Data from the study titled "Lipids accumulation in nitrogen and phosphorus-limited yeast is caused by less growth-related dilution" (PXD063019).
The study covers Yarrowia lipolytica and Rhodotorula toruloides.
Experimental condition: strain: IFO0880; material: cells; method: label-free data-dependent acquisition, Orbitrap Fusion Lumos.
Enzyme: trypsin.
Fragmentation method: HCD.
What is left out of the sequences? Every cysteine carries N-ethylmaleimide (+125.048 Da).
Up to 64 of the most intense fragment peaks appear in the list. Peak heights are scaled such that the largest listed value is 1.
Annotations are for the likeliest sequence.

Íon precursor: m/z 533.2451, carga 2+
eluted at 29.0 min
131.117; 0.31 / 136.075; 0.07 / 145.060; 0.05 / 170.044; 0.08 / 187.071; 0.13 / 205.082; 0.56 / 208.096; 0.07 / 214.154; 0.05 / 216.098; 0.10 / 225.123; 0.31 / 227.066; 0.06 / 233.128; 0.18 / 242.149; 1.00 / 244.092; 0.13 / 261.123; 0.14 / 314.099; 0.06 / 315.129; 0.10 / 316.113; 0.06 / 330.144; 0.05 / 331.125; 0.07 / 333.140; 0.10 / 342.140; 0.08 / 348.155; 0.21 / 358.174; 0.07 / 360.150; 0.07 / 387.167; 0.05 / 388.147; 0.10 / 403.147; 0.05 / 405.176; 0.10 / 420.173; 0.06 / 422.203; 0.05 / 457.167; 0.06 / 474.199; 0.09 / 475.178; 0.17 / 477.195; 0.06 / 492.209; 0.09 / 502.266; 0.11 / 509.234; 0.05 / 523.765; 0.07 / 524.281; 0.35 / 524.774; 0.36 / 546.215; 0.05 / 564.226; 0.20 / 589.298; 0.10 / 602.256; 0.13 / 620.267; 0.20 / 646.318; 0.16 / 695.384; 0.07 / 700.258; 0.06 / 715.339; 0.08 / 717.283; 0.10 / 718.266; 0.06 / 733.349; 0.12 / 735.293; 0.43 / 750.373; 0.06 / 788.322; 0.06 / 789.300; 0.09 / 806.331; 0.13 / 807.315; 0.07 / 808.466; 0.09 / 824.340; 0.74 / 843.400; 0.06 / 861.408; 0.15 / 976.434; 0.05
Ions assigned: 242.15 is b2, 824.34 is y8, 205.08 is y2, 225.12 is b2-NH3, 348.16 is int PYS, 620.27 is int PYSGSQ, 564.23 is y6, 233.13 is int PY-CO, 646.32 is b6, 861.41 is b8, 261.12 is int PY, 806.33 is y8-H2O, 187.07 is y2-H2O, 244.09 is int QD, 733.35 is b7, 502.27 is b4, 315.13 is y3-H2O, 405.18 is int PYSG, 589.30 is b5, 216.10 is int SQ, 388.15 is int GSQD, 333.14 is y3, 492.21 is int PYSGS, 715.34 is b7-H2O, 331.13 is int SQD, 136.08 is immonium Y, 807.32 is y8-NH3, 360.15 is int SGSQ, 420.17 is y4, 843.40 is b8-H2O, 316.11 is y3-NH3, 477.20 is y5, 145.06 is int SG, 330.14 is int PYS-H2O, 403.15 is y4-NH3, 976.43 is b9, 546.22 is y6-H2O, 214.15 is a2
Interpretation: LQPYSGSQDA (prob. 99%)
Mods: none
Elemental formula: C45H68N12O18
Matched intensity: 66%
Backbone bonds with an ion: 7 of 9
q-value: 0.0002
Precursor neutral mass: 1064.476 Da